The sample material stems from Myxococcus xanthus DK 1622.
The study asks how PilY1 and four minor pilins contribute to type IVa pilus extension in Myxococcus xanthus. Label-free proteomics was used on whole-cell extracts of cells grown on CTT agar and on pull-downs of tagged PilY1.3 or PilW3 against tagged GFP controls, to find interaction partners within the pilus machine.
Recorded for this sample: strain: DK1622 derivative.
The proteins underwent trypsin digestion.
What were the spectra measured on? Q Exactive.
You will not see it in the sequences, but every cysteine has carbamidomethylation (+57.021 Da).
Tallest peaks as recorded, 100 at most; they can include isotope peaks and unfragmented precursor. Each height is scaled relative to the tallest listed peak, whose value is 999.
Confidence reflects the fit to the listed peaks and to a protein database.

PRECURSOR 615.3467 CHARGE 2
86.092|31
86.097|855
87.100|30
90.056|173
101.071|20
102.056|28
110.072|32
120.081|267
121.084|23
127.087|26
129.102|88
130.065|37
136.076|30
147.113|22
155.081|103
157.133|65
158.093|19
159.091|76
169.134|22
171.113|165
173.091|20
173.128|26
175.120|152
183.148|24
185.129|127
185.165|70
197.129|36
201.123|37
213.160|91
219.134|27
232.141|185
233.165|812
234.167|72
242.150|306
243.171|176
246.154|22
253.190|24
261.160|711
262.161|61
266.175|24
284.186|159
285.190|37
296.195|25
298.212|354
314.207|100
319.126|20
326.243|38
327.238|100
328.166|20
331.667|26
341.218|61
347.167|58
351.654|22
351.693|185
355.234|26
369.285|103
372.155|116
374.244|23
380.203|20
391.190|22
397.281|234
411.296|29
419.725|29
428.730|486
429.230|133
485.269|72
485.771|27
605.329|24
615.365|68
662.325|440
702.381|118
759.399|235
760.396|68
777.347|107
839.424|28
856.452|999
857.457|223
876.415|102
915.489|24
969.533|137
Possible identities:
  FILPGPTLSER, probability 0.99
Modified residues: none
Monoisotopic mass: 1228.6816 Da
Mass error: -2.2 ppm
Matched intensity: 59%
Bonds covered: 7 of 10
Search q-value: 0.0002
Protein match: 6-phosphofructokinase (pfkB, Q1D9T1)
Order not shown by the fragments: F1-I2, T7-L8, S9-E10
What each peak is:
mz,ion
86.097,imm. L/I
87.100,imm. L/I isotope
102.056,imm. E
120.081,imm. F
121.084,imm. F isotope
127.087,PG-CO internal
155.081,PG internal
158.093,y1-NH3
173.128,LS-CO internal
175.120,y1
201.123,LS internal
233.165,a2
234.167,a2 isotope
261.160,b2
262.161,b2 isotope
351.693,y6++
374.244,b3
380.203,y7++
391.190,y3
419.725,y8-H2O++
428.730,y8++
429.230,y8++ isotope
485.269,y9++
485.771,y9++ isotope
605.329,y5
702.381,y6
759.399,y7
760.396,y7 isotope
839.424,y8-NH3
856.452,y8
857.457,y8 isotope
969.533,y9